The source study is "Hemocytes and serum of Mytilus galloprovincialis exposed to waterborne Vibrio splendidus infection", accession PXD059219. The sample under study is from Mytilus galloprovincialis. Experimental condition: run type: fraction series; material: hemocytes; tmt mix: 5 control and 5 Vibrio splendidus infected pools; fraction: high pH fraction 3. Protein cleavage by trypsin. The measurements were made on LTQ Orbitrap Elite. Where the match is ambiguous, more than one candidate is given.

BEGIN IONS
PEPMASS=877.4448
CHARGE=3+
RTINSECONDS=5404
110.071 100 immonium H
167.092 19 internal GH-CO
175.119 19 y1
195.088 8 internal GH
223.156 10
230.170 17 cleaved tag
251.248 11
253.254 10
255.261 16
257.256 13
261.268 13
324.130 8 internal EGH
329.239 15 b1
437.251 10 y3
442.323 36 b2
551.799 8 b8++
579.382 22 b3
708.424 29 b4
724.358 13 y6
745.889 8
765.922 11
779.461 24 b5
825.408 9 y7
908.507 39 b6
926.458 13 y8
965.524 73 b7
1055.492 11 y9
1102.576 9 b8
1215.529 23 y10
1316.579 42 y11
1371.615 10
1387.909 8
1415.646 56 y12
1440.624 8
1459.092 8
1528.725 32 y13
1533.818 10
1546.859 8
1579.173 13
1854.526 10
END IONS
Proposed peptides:
#1 [+229.1629]-VLHEAEGHIVTC[+57.0215]ETTTGEVYR, near certain, 99%
Modified residues: a TMT 6/10/11-plex tag on the N-terminus and carbamidomethylation on C12
Theoretical neutral mass: 2629.3009 Da
Error: +4.4 ppm
Intensity explained: 79%
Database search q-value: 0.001
Observed mass: 2629.313 Da
Stretches of unproven order: T16-E18, V19-Y20